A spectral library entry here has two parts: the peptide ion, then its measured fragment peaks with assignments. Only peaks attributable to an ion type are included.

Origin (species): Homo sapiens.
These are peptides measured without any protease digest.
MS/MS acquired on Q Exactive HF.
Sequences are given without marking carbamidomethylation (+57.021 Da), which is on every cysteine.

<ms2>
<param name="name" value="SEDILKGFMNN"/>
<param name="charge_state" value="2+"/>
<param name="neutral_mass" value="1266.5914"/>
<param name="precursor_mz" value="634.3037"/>
<MZ>102.056 104.053 120.081 133.061 189.087 199.071 201.124 205.097 217.082 229.094 229.119 230.077 242.187 245.077 246.091 247.104 314.098 332.109 342.203 361.119 378.144 417.198 445.194 464.233 530.285 558.278 565.207 693.301 710.329 806.388 823.413 862.467 890.461 919.469 936.495 1021.501 1034.496 1051.525 1135.547</MZ>
<height>3.7 11.1 13.9 38.2 37.7 2.4 19.3 2.3 54.4 2.1 4.5 18.5 9.9 4.4 6.9 27.8 7.7 100.0 2.3 7.9 6.7 21.8 19.3 11.4 2.8 7.3 4.5 11.2 37.2 22.3 61.0 2.9 13.8 17.1 11.2 7.8 18.8 47.1 3.2</height>
<annotation>"Imm-E" "Imm-M" "Imm-F" "y1" "a2" "b2-H2O" "internal-DI-CO" "internal-GF" "b2" "y2-H2O" "internal-DI" "y2-NH3" "internal-LK" "internal-ED" "internal-MN" "y2" "b3-H2O" "b3" "internal-DIL" "y3-NH3" "y3" "a4" "b4" "internal-KGFM" "a5" "b5" "y5-NH3" "y6-NH3" "y6" "y7-NH3" "y7" "a8" "b8" "y8-NH3" "y8" "b9" "y9-NH3" "y9" "b10"</annotation>
</ms2>
Confidence: 99%

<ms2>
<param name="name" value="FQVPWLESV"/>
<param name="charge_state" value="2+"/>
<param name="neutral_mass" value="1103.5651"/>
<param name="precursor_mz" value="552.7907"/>
<MZ>84.045 86.097 102.056 118.087 120.081 159.092 187.108 205.119 248.139 259.108 276.135 316.151 334.162 375.204 397.224 526.267 658.335 712.374 730.378 771.420</MZ>
<height>10.2 100.0 18.1 38.2 49.8 14.7 7.3 61.1 3.9 6.5 63.6 8.5 3.9 12.1 31.4 27.0 14.7 8.4 5.5 12.2</height>
<annotation>"Imm-E-H2O" "Imm-L/I" "Imm-E" "y1" "Imm-F" "Imm-W" "y2-H2O" "y2" "a2" "b2-NH3" "b2" "y3-H2O" "y3" "b3" "internal-PWL" "internal-PWLE" "b5" "y6-H2O" "y6" "b6"</annotation>
</ms2>
Confidence: 99%